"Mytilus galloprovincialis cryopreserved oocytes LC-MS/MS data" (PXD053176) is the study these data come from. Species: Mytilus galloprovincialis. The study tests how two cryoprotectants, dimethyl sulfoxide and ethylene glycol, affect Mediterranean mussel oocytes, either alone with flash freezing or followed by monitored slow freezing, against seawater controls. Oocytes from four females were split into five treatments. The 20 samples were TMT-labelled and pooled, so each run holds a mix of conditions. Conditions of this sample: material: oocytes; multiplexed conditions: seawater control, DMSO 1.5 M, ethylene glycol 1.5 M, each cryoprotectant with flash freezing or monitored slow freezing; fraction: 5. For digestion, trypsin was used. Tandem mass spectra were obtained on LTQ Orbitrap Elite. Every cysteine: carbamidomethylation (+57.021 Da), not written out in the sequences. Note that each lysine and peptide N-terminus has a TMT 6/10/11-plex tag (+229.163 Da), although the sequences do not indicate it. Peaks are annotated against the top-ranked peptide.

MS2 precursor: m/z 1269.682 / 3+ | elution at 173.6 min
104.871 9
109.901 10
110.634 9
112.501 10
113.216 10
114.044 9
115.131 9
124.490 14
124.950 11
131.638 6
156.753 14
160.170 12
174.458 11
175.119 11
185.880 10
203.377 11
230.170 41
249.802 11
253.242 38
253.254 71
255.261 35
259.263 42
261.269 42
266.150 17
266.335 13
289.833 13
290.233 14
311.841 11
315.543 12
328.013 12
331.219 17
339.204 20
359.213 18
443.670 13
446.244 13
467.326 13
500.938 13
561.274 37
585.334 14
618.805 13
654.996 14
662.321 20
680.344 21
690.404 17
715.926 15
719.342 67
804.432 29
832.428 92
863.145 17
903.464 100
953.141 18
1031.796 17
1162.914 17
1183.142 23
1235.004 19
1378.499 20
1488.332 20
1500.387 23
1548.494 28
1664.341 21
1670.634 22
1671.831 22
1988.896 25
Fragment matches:
| m/z | ion |
|---|---|
| 175.119 | y1 |
| 359.213 | b1 |
| 446.244 | b2 |
| 561.274 | b3 |
| 662.321 | b4 |
| 719.342 | b5 |
| 832.428 | b6 |
| 903.464 | b7 |
| 331.219 | a1 |
| 804.432 | a6 |
| 266.150 | internal APP |
| 339.204 | internal QPL |
| 680.344 | internal PPALWD |
| 230.170 | whole tag |
Top candidate: ESDTGLAPPALWDLAADKQTLQSEQPLQVAR
ID confidence: fairly confident
Other contenders: none close
Modified residues: only the fixed ones | Explained intensity: 37% | Cleavages seen: 8 of 30 | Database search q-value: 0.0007 | Observed mass: 3806.024 Da | Order taken from the database: P8-A30